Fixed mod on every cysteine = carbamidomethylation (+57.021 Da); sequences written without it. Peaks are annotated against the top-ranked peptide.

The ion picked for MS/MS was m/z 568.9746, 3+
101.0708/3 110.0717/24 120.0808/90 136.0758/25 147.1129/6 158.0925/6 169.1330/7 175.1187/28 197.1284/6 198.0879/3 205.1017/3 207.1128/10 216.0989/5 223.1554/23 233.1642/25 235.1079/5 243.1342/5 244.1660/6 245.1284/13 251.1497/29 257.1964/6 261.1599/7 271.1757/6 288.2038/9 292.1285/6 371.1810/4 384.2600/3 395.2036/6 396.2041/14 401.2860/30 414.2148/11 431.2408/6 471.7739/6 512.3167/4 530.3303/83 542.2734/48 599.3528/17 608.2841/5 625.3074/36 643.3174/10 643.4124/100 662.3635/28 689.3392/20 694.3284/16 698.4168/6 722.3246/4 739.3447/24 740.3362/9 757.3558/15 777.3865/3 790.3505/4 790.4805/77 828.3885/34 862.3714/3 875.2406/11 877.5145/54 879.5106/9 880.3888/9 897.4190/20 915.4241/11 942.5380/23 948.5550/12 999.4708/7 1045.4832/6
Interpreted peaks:
101.0708,imm(Q)
110.0717,imm(H)
120.0808,imm(F)
136.0758,imm(Y)
158.0925,y1-NH3
175.1187,y1
198.0879,TN-H2O internal
207.1128,SF-CO internal
216.0989,TN internal
223.1554,a2
233.1642,FI-CO internal
235.1079,SF internal
243.1342,IE internal
251.1497,b2
261.1599,FI internal
271.1757,y2-NH3
288.2038,y2
292.1285,YQ internal
384.2600,y3-NH3
396.2041,b3-H2O
401.2860,y3
414.2148,b3
431.2408,y11+++
512.3167,y4-H2O
530.3303,y4
542.2734,b4
625.3074,b5-H2O
643.3174,b5
643.4124,y5
739.3447,b6-H2O
740.3362,b6-NH3
757.3558,b6
790.4805,y6
828.3885,b7
877.5145,y7
897.4190,b8-H2O
915.4241,b8
948.5550,y8
1045.4832,b9-NH3
Putative peptide: HIYQTNASFIELIR, 99%
Modified residues: none | Theoretical neutral mass: 1703.8995 Da | Precursor error: +1.4 ppm | Intensity explained: 80% | Backbone bonds with an ion: 12 of 13 | Species: Drosophila melanogaster

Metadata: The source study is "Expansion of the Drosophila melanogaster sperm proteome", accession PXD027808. Species: Drosophila melanogaster. Experimental condition: strain: w1118; material: sperm from seminal vesicles; time: 7 days old; medium: cornmeal medium. The peptides result from digestion with trypsin. Acquisition was done on Q Exactive.